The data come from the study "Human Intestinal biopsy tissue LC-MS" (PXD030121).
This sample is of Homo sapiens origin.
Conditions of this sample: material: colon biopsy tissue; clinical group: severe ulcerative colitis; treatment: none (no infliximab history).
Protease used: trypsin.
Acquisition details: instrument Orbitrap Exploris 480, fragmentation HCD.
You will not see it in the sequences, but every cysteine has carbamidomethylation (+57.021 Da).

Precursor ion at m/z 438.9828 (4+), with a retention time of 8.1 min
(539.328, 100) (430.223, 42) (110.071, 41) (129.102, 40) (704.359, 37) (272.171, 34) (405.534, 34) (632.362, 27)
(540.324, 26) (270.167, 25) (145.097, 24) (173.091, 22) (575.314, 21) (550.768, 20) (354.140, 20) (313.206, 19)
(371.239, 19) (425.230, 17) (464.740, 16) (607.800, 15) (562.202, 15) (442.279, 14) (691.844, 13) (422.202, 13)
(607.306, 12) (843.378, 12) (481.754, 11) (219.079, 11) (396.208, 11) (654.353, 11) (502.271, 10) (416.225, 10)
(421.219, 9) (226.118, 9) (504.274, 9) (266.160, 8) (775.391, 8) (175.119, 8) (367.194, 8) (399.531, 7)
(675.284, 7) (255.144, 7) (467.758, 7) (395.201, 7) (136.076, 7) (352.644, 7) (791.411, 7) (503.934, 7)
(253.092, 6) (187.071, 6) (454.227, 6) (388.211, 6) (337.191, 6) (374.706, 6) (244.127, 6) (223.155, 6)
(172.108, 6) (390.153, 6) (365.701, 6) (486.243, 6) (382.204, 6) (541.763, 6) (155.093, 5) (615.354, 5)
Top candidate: DKKPALGN(deam)HHDPAVPR
P(correct): 95%
Not ruled out: none close
Elemental formula: C76H121N25O23; Monoisotopic mass: 1751.9067 Da; Precursor error: -2.6 ppm; Intensity explained: 48%; From protein: Amyloid beta A4 precursor protein-binding family B member 1-interacting protein (APBB1IP, Q7Z5R6); Neutral mass: 1751.902 Da
Ion assignments: 110.07 = Imm-H, 175.12 = y1, 226.12 = b2-18, 244.13 = b2, 253.09 = internal N(deam)H, 255.14 = y2-17, 270.17 = y5^2, 272.17 = y2, 367.19 = b10^3, 371.24 = y3, 390.15 = internal N(deam)HH, 396.21 = y7^2, 405.53 = b11^3, 442.28 = y4, 454.23 = internal PALGN(deam), 464.74 = y8^2, 481.75 = b9^2, 503.93 = y14^3, 504.27 = y14^3 13C, 539.33 = y5, 541.76 = b10-17^2, 550.77 = y10^2, 607.31 = y11^2, 607.80 = b11^2, 654.35 = y6, 691.84 = b13^2, 791.41 = y7